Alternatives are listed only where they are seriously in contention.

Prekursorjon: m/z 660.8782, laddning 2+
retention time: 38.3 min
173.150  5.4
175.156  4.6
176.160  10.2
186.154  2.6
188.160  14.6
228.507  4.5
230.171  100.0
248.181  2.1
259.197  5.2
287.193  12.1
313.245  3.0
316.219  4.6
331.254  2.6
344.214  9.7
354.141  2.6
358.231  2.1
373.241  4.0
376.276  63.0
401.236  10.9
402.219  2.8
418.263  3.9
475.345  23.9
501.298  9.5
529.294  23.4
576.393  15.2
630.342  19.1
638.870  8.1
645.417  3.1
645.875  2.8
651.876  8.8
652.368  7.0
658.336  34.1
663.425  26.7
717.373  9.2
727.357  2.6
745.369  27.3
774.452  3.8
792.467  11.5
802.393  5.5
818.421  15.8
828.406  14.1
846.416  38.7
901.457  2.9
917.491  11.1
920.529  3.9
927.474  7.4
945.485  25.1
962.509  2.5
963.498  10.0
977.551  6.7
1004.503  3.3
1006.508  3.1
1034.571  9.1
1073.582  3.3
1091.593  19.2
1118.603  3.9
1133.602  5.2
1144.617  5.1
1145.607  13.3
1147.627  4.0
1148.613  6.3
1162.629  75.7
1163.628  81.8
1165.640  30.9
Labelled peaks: y(1) (376.276); y(2) (475.345); y(3) (576.393); y(4) (663.425); y(5) (792.467); y(6) (920.529); y(7) (977.551); y(8) (1034.571); b(1) (287.193); b(2) (344.214); b(3) (401.236); b(4) (529.294); b(5) (658.336); b(6) (745.369); b(7) (846.416); b(8) (945.485); y(4)-18 (645.417); y(5)-18 (774.452); b(6)-18 (727.357); b(7)-18 (828.406); b(8)-18 (927.474); a(1) (259.197); a(2) (316.219); a(3) (373.241); a(4) (501.298); a(5) (630.342); a(6) (717.373); a(7) (818.421); a(8) (917.491); prec-18^2+ (651.876); prec-17^2+ (652.368); cleaved tag (230.171)
Best candidate: [+229.1629]-GGGQESTVK[+229.1629] (0.99)
PTMs: a TMT 6/10/11-plex tag on the N-terminus and a TMT 6/10/11-plex tag on K9 | Theoretical neutral mass: 1319.7451 Da | Error: -2.4 ppm | Protein: Flavoprotein-like protein YCP4 (YCP4, P25349) | Residues: 119-127 | Protein's organism: Saccharomyces cerevisiae | Measured neutral mass: 1319.742 Da

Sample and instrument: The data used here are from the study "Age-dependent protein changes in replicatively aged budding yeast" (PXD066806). The sample is from Saccharomyces cerevisiae. Conditions of this sample: strain: BY4743 (diploid); material: isolated nuclei. Digestion enzyme: trypsin. Instrument used: Q Exactive.